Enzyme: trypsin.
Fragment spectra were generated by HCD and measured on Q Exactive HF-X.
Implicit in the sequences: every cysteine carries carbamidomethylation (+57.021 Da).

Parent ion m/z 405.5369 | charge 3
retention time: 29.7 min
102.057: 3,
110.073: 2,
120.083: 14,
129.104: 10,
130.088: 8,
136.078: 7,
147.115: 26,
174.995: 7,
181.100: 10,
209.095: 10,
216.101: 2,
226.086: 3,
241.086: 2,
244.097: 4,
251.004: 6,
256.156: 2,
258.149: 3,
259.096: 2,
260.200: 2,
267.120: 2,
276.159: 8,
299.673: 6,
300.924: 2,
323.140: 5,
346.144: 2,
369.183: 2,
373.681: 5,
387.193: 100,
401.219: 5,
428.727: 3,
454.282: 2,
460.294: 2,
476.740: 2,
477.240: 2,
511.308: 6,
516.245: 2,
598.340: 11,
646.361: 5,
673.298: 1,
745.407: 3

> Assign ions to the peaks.
y1 +K 147.12, y2 +I 260.20, y4 +GH 454.28, y5 +G 511.31, y5^2 256.16, y6 +S 598.34, y6^2 299.67, y7 +F 745.41, y1-18 129.10, y1-17 130.09, y8-18^2 428.73, b2-18 209.10, b3-18 323.14, a1 102.06, immonium H 110.07, immonium F 120.08

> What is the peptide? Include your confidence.
EPNEFSGGHIK
Estimated probability: 99%

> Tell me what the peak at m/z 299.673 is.
Identity of m/z 299.673: y6^2 - the last 6 residues (SGGHIK), charge 2+.

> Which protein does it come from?
Rhodanese-like domain-containing protein (CKN69_03540, A0A5F0MGP4, Carnobacterium divergens), residues 26 to 36.

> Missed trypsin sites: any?
None present.